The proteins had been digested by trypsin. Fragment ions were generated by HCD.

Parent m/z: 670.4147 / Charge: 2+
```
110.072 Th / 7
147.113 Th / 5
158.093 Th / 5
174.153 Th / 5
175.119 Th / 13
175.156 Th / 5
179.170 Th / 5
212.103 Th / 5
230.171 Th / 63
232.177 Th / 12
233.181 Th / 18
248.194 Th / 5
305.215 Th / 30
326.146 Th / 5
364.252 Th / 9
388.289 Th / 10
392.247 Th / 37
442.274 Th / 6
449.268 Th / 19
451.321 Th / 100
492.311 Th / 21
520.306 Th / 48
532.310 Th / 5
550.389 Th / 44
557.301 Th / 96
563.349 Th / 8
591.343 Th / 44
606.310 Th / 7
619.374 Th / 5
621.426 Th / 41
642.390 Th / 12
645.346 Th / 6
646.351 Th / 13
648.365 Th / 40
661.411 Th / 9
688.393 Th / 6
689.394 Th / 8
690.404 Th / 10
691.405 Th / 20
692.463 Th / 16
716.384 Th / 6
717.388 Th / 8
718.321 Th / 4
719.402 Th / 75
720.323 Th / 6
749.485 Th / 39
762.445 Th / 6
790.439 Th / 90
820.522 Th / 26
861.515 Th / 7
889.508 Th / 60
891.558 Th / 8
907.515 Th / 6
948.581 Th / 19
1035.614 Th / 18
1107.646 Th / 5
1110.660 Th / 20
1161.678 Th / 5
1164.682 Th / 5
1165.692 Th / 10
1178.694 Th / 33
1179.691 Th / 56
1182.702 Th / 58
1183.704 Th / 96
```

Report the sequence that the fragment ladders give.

From precursor m/z 670.4147 and charge 2+, the neutral mass comes to 1338.815 Da.

In the y series, reading runs from the C-terminus and begins at water plus a proton (19.018):
y1 451.321: +432.303 = K(+304.21)
y2 550.389: +99.068 = V
y3 621.426: +71.037 = A
y4 692.463: +71.037 = A
y5 749.485: +57.022 = G
y6 820.522: +71.037 = A
y7 891.558: +71.036 = A
y8 948.581: +57.023 = G
The gap from the last y ion to the whole peptide (MH+) is 391.24, which corresponds to S with the terminal +304.21

b series from the N-terminal end, starting value H+ (1.007):
b1 392.247: +391.240 = S with the terminal +304.21
b2 449.268: +57.021 = G
b3 520.306: +71.038 = A
b4 591.343: +71.037 = A
b5 648.365: +57.022 = G
b6 719.402: +71.037 = A
b7 790.439: +71.037 = A
b8 889.508: +99.069 = V
Between the last b ion and the whole peptide (MH+ - H2O): 432.30 = K(+304.21)

Match: [TMTpro]-SGAAGAAVK[TMTpro], calculated mass 1338.812 Da.

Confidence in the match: 99%
What each peak is: {"y1": 451.321, "b7": 790.439, "b6": 719.402, "b8": 889.508, "b3": 520.306, "y2": 550.389, "b4": 591.343, "y3": 621.426, "b5": 648.365, "y5": 749.485, "b1": 392.247, "tag ion": 305.215, "y6": 820.522, "a3": 492.311, "a6": 691.405, "b2": 449.268, "y8": 948.581, "y4": 692.463, "precursor-18(2+)": 661.411, "a1": 364.252, "a4": 563.349, "y7": 891.558, "a8": 861.515, "a7": 762.445}